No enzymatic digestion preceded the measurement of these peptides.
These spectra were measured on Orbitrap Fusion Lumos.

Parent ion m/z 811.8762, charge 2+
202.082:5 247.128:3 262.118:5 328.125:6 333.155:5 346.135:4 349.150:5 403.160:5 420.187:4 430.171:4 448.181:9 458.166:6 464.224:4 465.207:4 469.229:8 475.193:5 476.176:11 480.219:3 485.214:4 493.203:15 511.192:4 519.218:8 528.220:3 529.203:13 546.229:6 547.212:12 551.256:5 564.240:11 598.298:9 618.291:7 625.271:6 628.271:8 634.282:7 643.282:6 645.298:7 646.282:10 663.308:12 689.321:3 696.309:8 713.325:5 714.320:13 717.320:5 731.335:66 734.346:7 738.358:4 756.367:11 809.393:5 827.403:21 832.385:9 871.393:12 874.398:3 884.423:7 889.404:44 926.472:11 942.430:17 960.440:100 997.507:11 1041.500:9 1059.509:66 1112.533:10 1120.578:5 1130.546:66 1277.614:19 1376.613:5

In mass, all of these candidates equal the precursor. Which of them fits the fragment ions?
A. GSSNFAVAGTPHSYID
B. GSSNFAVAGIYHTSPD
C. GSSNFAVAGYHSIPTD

A
Matched b and y ions by option: 15 for A, 11 for B and 11 for C.

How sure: near certain, 99%
Peak identities:
ion	m/z
y2	247.128
y5	634.282
y6	731.335
y7	832.385
y8	889.404
y9	960.440
y10	1059.509
y11	1130.546
y12	1277.614
b4	346.135
b5	493.203
b6	564.240
b7	663.308
b8	734.346
b14	1376.613
y6-H2O	713.325
y8-H2O	871.393
y9-H2O	942.430
y10-H2O	1041.500
y11-H2O	1112.533
b4-H2O	328.125
b5-H2O	475.193
b5-NH3	476.176
b6-H2O	546.229
b6-NH3	547.212
b7-H2O	645.298
b7-NH3	646.282
b8-NH3	717.320
b10-H2O	874.398
a5	465.207
internal SN	202.082
internal NF	262.118
internal NFA	333.155
internal SNF	349.150
internal SNFA	420.187
internal PHSY	485.214
internal PHSYI	598.298